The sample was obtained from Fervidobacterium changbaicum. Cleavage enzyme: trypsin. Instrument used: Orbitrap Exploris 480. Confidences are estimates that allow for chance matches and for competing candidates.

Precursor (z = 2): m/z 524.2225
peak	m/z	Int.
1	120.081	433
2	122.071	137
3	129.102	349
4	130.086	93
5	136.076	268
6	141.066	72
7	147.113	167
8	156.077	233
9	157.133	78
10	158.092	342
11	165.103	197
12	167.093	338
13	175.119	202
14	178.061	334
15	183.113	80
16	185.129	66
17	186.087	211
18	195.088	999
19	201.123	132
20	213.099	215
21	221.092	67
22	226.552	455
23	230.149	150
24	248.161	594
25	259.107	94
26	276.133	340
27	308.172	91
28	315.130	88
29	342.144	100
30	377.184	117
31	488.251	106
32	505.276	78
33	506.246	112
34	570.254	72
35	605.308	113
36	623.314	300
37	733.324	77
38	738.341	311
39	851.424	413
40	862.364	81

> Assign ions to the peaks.
136.076 [immonium Y], 156.077 [y1], 158.092 [a2], 186.087 [b2], 195.088 [y2-H2O], 213.099 [y2], 315.130 [b3], 342.144 [y3], 570.254 [y5], 733.324 [y6], 862.364 [y7]

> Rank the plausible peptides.
NAEYDIEGH (99%)